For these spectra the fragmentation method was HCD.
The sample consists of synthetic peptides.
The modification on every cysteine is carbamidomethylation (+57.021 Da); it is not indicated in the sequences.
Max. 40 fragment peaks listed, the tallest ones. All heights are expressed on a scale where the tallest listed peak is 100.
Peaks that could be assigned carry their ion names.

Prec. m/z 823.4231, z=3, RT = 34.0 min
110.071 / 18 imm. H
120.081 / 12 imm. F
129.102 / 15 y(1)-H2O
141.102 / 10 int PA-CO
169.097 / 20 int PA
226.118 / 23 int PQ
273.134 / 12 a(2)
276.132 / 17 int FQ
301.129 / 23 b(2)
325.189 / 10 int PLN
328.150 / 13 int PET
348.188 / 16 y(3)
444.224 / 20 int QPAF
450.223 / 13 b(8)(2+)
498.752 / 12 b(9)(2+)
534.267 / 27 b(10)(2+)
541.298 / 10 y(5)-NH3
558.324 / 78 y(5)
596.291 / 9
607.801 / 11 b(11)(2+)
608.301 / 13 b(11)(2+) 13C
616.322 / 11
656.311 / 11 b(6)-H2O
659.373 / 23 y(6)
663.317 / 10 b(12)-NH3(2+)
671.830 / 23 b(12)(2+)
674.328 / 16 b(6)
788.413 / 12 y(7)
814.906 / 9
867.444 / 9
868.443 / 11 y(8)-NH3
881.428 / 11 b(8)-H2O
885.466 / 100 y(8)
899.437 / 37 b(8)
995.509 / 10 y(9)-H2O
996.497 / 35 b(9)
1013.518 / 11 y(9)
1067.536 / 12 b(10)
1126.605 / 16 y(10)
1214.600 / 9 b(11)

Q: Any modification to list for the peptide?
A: The answer is no.

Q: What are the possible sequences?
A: HYKSASPQPAFQIQPETPLNSK - very strong